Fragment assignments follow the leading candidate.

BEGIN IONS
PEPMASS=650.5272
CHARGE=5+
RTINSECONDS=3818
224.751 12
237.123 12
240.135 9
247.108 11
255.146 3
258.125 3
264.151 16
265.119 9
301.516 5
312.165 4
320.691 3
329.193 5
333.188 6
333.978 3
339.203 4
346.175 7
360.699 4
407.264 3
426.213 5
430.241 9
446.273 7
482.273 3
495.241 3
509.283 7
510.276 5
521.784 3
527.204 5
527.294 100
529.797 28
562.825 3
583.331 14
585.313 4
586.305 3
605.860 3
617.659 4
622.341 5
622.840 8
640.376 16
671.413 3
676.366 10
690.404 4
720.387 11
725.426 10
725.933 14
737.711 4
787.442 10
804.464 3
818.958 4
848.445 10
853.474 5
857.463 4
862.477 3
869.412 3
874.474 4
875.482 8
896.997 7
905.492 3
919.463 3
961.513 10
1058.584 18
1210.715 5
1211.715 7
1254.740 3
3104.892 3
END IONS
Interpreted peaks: y3 +SAR 333.188; y4 +L 446.273; y5 +H 583.331; y6 +H 720.387; y6(2+) 360.699; y7 +Q 848.445; y9 +PL 1058.584; y9(2+) 529.797; y11(2+) +GQ 622.341; y20(3+) 737.711; b2 +YT 265.119; y10-NH3(2+) 585.313; b2-H2O 247.108; b3-H2O 346.175; a2 237.123; int(QPL) 339.203
Peptide matches: {"YTVTDEDTLDFVHDLAAVGQPLQHHLSAR": "90%"}
Chemical formula: C143H218N40O47; Calculated mass: 3247.5898 Da; Precursor error: +3.0 ppm; Explained intensity: 29%; Neutral mass: 3247.600 Da; Order taken from the database: Y1-T2, V3-L9, D10-V18, G19-Q20, P21-L22, S27-R29

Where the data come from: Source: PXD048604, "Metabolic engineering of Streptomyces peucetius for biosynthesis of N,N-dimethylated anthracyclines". Source organism: Streptomyces peucetius subsp. caesius. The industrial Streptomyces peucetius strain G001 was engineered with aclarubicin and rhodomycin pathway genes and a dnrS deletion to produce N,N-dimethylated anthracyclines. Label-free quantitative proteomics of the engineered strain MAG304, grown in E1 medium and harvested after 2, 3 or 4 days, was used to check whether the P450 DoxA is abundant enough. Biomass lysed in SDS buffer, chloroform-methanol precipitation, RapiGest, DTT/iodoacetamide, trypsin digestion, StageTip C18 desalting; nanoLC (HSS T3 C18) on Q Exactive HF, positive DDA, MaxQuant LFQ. Enzyme: trypsin. Instrument: Q Exactive HF, HCD.